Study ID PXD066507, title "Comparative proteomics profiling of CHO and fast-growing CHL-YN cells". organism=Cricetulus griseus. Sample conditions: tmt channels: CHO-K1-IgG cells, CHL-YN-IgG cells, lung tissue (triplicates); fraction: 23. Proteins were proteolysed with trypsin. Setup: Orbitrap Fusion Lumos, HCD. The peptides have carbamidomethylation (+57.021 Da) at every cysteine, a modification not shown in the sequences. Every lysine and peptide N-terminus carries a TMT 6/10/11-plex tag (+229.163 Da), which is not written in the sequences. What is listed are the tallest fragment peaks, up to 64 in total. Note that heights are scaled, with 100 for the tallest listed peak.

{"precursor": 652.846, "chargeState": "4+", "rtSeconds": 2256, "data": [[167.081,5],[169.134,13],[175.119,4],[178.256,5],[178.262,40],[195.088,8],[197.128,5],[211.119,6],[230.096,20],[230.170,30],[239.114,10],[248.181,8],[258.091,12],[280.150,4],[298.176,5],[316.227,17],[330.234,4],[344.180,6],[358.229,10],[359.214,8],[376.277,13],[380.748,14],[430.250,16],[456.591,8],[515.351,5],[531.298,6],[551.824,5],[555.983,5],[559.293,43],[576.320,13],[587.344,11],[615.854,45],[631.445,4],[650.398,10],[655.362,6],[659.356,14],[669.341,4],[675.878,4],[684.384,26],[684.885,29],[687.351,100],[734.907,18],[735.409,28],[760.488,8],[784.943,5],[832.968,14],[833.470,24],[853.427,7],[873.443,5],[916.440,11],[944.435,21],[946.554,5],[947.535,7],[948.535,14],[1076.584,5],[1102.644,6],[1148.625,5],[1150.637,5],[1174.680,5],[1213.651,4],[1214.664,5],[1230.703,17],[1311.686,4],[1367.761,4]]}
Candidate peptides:
1. EAEQPCPVTHGAGVADEVRK (0.99)
PTMs: only the fixed ones | Formula: C105[13C]8H184N30[15N]2O36S | Monoisotopic mass: 2607.3481 Da | Intensity explained: 77% | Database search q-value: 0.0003 | Residues the ladder does not order: P5-C6, P7-V8, G13-V14, A15-D16, V18-R19
Peak annotations: 376.277 (y1) | 631.445 (y3) | 316.227 (y3++) | 760.488 (y4) | 380.748 (y4++) | 946.554 (y6) | 1102.644 (y8) | 551.824 (y8++) | 587.344 (y9++) | 1230.703 (y10) | 615.854 (y10++) | 1367.761 (y11) | 684.384 (y11++) | 456.591 (y11+++) | 734.907 (y12++) | 832.968 (y14++) | 359.214 (b1) | 430.250 (b2) | 559.293 (b3) | 687.351 (b4) | 944.435 (b6) | 515.351 (y2-NH3) | 669.341 (b4-H2O) | 531.298 (a3) | 659.356 (a4) | 916.440 (a6) | 169.134 (internal-PV-CO) | 195.088 (internal-HG) | 197.128 (internal-PV) | 211.119 (internal-TH-CO) | 230.096 (internal-PC-CO) | 239.114 (internal-TH) | 258.091 (internal-PC) | 298.176 (internal-PVT) | 230.170 (tag ion) | 684.885 (y11++ isotope) | 735.409 (y12++ isotope) | 833.470 (y14++ isotope)